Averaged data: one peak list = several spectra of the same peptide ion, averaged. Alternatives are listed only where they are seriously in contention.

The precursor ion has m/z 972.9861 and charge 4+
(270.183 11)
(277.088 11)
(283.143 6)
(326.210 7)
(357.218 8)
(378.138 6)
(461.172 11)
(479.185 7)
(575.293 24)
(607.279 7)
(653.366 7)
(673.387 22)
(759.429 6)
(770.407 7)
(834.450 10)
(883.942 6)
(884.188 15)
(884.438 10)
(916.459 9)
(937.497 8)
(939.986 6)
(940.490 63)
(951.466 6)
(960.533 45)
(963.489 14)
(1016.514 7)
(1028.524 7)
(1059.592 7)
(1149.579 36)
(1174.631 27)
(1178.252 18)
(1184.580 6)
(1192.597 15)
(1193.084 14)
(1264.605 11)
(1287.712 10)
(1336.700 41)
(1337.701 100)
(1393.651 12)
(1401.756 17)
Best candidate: VVASPGQGQQFEIQASKVEVAGWVEDPDTYPMAAKR, 55%
Peaks accounted for:
b3	270.183
internal PGQ	283.143
b4	357.218
y10^2+	575.293
y6	673.387
y8	937.497
y10	1149.579
y32^3+	1178.252
y11	1264.605
y12	1393.651

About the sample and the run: Organism: Escherichia coli. Ion dissociation was performed by HCD.